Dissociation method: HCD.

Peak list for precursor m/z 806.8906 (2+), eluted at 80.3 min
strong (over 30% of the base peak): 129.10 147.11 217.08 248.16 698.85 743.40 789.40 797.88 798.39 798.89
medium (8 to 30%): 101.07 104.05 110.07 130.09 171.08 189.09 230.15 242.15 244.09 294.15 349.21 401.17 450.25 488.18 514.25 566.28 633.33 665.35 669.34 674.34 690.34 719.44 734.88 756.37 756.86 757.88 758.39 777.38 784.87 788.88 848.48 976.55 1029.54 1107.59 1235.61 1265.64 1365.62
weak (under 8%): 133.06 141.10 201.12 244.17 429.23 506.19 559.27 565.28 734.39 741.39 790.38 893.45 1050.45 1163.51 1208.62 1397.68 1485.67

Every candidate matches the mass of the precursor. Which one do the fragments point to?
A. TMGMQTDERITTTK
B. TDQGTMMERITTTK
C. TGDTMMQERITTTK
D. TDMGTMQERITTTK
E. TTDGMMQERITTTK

Candidate D.

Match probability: 0.99
Peaks accounted for: {"imm. Q": 101.07, "imm. M": 104.05, "y(1)-18": 129.10, "y(1)-17": 130.09, "y(1)": 147.11, "a(2)": 189.09, "b(2)": 217.08, "y(2)-18": 230.15, "y(2)": 248.16, "y(3)": 349.21, "y(4)": 450.25, "b(5)-18": 488.18, "b(5)": 506.19, "y(11)(2+)": 633.33, "y(12)-17(2+)": 690.34, "y(12)(2+)": 698.85, "y(6)": 719.44, "y(13)(2+)": 756.37, "parent-18(2+)": 797.88, "y(7)": 848.48, "y(8)": 976.55, "b(9)": 1050.45, "y(9)": 1107.59, "b(10)": 1163.51, "y(10)": 1208.62, "y(11)": 1265.64, "b(12)": 1365.62}